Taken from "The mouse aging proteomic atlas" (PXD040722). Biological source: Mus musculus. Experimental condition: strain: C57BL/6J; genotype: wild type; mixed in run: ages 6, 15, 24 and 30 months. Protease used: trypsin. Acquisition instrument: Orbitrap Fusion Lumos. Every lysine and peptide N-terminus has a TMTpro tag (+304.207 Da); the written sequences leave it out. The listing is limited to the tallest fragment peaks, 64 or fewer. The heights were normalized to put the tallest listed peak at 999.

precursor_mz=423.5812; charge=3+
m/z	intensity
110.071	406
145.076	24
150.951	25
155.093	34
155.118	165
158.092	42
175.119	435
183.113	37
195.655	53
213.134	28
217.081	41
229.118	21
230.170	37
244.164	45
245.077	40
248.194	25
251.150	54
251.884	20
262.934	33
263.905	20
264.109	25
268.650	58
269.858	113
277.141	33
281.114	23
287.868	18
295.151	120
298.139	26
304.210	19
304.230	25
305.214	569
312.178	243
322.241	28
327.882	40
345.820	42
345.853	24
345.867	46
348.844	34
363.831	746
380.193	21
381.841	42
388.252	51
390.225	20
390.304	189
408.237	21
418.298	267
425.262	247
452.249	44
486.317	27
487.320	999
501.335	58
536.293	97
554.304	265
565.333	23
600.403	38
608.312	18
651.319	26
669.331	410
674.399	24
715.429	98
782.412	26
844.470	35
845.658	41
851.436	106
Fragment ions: 175.119 y1 +R | 312.178 y2 +H | 425.262 y3 +L | 213.134 y3²⁺ | 554.304 y4 +E | 669.331 y5 +D | 782.412 y6 +L | 851.436 y7 +S[-18.0106] | 418.298 b1 +L | 487.320 b2 +S[-18.0106] | 600.403 b3 +L | 715.429 b4 +D | 844.470 b5 +E | 158.092 y1-NH3 | 295.151 y2-NH3 | 408.237 y3-NH3 | 536.293 y4-H2O | 268.650 y4-H2O²⁺ | 651.319 y5-H2O | 390.304 a1 | 155.118 internal S[-18.0106]L-CO | 183.113 internal S[-18.0106]L | 217.081 internal DE-CO | 229.118 internal LD | 245.077 internal DE | 251.150 internal LH | 298.139 internal S[-18.0106]LD | 380.193 internal ELH | 110.071 immonium H | 305.214 cleaved tag
Peptide call: LS[-18.0106]LDELHR [0.90]
Formula: C50[13C]7H94N14[15N]2O16 | Precursor error: +0.7 ppm | Measured neutral mass: 1267.722 Da | Order taken from the database: none